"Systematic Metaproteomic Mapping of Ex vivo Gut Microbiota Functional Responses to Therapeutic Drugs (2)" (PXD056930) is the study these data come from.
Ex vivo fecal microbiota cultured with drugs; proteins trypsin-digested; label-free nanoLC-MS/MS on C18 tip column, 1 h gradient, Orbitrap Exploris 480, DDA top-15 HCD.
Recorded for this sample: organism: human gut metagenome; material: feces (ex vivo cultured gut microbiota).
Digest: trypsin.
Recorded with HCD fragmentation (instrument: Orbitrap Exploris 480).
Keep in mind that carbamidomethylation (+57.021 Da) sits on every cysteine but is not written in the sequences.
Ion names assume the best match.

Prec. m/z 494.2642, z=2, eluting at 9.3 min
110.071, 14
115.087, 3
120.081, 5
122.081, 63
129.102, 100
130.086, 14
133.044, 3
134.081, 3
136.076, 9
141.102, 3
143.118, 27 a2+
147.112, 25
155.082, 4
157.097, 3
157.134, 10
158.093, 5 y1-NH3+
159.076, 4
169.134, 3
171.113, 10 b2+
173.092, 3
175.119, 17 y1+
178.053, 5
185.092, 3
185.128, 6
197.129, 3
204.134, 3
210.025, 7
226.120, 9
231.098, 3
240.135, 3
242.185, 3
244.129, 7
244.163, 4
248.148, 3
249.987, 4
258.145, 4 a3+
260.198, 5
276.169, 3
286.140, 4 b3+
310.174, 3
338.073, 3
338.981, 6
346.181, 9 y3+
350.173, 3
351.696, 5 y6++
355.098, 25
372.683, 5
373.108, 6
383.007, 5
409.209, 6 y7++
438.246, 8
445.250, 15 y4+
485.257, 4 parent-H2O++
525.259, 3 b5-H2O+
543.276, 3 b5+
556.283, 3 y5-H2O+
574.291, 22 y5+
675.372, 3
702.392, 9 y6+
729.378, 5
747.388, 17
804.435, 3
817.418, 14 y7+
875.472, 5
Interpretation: GLDKEVGNR [99%]
Elemental formula: C40H70N14O15 | Monoisotopic mass: 986.5145 Da | Error: -0.7 ppm | Explained intensity: 27% | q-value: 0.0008 | Specificity: one end was not made by the enzyme